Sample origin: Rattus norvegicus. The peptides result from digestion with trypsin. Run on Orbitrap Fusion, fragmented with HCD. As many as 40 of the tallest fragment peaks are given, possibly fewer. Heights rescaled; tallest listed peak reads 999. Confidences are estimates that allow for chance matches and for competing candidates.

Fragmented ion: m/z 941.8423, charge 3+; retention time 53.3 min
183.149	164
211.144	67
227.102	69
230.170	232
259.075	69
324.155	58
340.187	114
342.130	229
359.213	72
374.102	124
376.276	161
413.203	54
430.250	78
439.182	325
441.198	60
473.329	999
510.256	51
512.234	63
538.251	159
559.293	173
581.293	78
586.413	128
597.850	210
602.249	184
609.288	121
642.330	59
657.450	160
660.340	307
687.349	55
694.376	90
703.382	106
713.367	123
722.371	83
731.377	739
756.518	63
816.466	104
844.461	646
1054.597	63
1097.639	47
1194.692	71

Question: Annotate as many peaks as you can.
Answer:
* 376.276 = y1+
* 473.329 = y2+
* 586.413 = y3+
* 657.450 = y4+
* 756.518 = y5+
* 1097.639 = y8+
* 1194.692 = y9+
* 597.850 = y9++
* 359.213 = b1+
* 430.250 = b2+
* 559.293 = b3+
* 660.340 = b4+
* 731.377 = b5+
* 844.461 = b6+
* 1054.597 = b8+
* 642.330 = b4-H2O+
* 713.367 = b5-H2O+
* 703.382 = a5+
* 816.466 = a6+
* 183.149 = int. LP-CO
* 211.144 = int. LP
* 227.102 = int. PE
* 324.155 = int. PPE
* 340.187 = int. PIE
* 342.130 = int. PED
* 439.182 = int. PPED
* 441.198 = int. PEDV
* 512.234 = int. PEDVA
* 538.251 = int. PPEDV
* 602.249 = int. PIEM(+15.99)D
* 609.288 = int. PPEDVA
* 230.170 = intact tag

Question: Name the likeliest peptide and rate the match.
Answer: (+229.16)-EAETALPIEM(+15.99)DLAPPEDVALPK(+229.16)
Certainty: very high, 99%

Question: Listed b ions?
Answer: b1, b2, b3, b4, b5, b6 and b8.

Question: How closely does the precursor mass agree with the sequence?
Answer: With a calculated m/z of 941.8416, the error comes to +0.8 ppm.

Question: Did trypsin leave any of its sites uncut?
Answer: Missed sites: 0.

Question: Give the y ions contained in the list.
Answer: y1, y2, y3, y4, y5, y8 and y9.